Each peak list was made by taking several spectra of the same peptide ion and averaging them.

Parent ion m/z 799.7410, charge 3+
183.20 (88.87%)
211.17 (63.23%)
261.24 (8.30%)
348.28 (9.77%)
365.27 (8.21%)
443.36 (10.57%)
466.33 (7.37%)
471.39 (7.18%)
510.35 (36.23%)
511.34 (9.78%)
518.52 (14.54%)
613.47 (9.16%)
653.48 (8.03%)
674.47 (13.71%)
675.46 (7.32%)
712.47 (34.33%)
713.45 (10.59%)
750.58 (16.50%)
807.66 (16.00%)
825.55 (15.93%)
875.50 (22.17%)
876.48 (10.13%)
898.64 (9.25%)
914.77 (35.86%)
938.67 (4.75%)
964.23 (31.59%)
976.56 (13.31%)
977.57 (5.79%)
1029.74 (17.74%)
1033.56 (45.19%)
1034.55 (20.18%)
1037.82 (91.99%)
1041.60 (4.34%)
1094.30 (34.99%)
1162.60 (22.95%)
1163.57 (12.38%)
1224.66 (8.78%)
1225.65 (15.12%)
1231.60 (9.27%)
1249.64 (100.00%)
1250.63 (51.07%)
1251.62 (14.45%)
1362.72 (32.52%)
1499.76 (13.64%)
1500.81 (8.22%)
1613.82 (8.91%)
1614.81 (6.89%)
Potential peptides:
* IPIFVTLNHLSEGTYSDFTSR (99%)
Modifications: none
Elemental formula: C109H165N27O34
Calculated monoisotopic mass: 2396.2012 Da
Matched intensity: 86%
Bond coverage: 14 of 20
Residues whose order the peaks leave open: I1-P2, T6-L7, S16-D17, F18-R21
What each peak is: 510.35 = y4, 712.47 = y6, 875.50 = y7, 976.56 = y8, 1033.56 = y9, 1162.60 = y10, 1249.64 = y11, 1362.72 = y12, 1499.76 = y13, 750.58 = y13(2+), 1613.82 = y14, 807.66 = y14(2+), 914.77 = y16(2+), 964.23 = y17(2+), 1037.82 = y18(2+), 1094.30 = y19(2+), 211.17 = b2, 471.39 = b4, 898.64 = b8, 518.52 = b9(2+), 1231.60 = y11-H2O, 653.48 = b6-H2O, 183.20 = a2, 443.36 = a4, 511.34 = y4 13C, 713.45 = y6 13C, 876.48 = y7 13C, 977.57 = y8 13C, 1034.55 = y9 13C, 1163.57 = y10 13C, 1250.63 = y11 13C, 1500.81 = y13 13C, 1614.81 = y14 13C

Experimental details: Species of origin: Zea mays. Ion dissociation was performed by HCD. The fragment scans are low resolution (about ±0.5 m/z).